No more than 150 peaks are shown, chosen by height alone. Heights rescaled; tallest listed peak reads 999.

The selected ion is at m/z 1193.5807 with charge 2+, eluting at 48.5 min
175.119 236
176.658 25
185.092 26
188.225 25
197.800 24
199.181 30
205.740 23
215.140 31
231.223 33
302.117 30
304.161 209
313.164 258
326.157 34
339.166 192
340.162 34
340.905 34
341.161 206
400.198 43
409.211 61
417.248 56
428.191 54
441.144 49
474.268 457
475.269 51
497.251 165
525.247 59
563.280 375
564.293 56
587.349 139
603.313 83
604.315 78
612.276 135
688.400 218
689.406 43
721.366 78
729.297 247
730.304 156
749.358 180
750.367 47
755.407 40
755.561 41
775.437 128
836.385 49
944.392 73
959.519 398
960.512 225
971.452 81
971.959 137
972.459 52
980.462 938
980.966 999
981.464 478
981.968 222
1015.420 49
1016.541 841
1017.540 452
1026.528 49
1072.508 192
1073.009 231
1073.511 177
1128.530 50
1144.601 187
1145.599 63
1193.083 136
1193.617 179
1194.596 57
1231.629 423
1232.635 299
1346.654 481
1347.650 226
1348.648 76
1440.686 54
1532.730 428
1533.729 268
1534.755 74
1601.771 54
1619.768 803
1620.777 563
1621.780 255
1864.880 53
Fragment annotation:
- y1+, 175.12
- PS internal, 185.09
- TL internal, 215.14
- WD internal, 302.12
- y2+, 304.16
- PSPG internal, 339.17
- PGW internal, 341.16
- b4-NH3+, 409.21
- y3+, 417.25
- SPGW internal, 428.19
- y4+, 474.27
- y4+ 13C, 475.27
- PSPGW internal, 525.25
- b6-NH3+, 563.28
- y11-NH3++, 564.29
- y5+, 587.35
- PSPGWS internal, 612.28
- y6+, 688.40
- y6+ 13C, 689.41
- PGWSWD internal, 729.30
- PGWSWD internal 13C, 730.30
- b7-NH3+, 749.36
- b7-NH3+ 13C, 750.37
- y7+, 775.44
- b8-NH3+, 836.39
- y9+, 959.52
- y18-H2O++, 971.45
- y18-NH3++, 971.96
- y18-NH3++ 13C, 972.46
- y18++, 980.46
- y18++ 13C, 980.97
- y18++ 13C2, 981.46
- y18++ 13C3, 981.97
- y10+, 1016.54
- y10+ 13C, 1017.54
- y20++, 1072.51
- y20++ 13C, 1073.01
- y20++ 13C2, 1073.51
- y11+, 1144.60
- y11+ 13C, 1145.60
- precursor++, 1193.08
- y12+, 1231.63
- y12+ 13C, 1232.64
- y13+, 1346.65
- y13+ 13C, 1347.65
- y13+ 13C2, 1348.65
- y14+, 1532.73
- y14+ 13C, 1533.73
- y15-H2O+, 1601.77
- y15+, 1619.77
- y15+ 13C, 1620.78
- y15+ 13C2, 1621.78
Rank 1: QLPSPGWSWDSQGPSSTLGLER isolated at M+1
ID confidence: 90%
Alternatives: none
PTMs: none; Chemical formula: C105H157N29O35; Calculated monoisotopic mass: 2384.1397 Da; Share of listed intensity explained: 87%; Taxon: Homo sapiens; Order not shown by the fragments: Q1-L2, P3-S4, P5-W7, P14-S15

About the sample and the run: The origin of the sample is Homo sapiens. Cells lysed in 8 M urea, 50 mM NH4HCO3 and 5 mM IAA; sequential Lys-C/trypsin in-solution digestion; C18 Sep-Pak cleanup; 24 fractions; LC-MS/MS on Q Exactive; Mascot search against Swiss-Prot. How were the ions fragmented? By HCD.